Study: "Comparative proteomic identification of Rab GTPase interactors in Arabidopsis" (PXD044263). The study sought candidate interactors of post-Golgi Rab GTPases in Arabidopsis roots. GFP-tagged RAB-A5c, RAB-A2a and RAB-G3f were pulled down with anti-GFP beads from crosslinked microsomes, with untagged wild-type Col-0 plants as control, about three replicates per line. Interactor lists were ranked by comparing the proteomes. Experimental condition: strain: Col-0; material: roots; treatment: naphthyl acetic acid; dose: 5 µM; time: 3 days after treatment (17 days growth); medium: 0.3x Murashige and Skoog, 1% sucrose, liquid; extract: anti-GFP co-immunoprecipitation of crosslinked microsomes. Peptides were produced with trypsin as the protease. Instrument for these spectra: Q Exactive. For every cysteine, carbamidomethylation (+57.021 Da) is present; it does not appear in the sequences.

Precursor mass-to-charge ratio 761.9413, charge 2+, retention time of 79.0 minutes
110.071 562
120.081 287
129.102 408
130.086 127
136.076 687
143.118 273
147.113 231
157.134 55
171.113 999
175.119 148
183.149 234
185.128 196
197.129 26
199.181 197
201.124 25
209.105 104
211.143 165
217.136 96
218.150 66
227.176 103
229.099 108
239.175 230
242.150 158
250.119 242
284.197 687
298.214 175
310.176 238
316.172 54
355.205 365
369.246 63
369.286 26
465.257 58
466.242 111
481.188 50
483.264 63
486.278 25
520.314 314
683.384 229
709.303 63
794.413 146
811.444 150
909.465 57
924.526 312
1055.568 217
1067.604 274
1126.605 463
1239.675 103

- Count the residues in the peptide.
  14 residues long.

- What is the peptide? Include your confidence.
  VALIAMLQSLQHAK (prob. 99%)

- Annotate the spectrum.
    147.113 y(1)
  218.150 y(2)
  355.205 y(3)
  483.264 y(4)
  683.384 y(6)
  811.444 y(7)
  924.526 y(8)
  1055.568 y(9)
  1126.605 y(10)
  1239.675 y(11)
  171.113 b(2)
  284.197 b(3)
  129.102 y(1)-H2O
  130.086 y(1)-NH3
  201.124 y(2)-NH3
  465.257 y(4)-H2O
  466.242 y(4)-NH3
  794.413 y(7)-NH3
  143.118 a(2)
  157.134 internal AL-CO
  185.128 internal AL
  199.181 internal LI-CO
  209.105 internal HA
  227.176 internal LI
  242.150 internal LQ
  298.214 internal ALI
  110.071 imm(H)

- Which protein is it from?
  Respiratory burst oxidase homolog protein D (RBOHD, Q9FIJ0), residues 836 to 849 (not unique: other genes encoding it, 3).

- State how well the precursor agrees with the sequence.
  That is an error of -1.4 ppm, since the calculated m/z is 761.9423.

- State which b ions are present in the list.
  b2 and b3.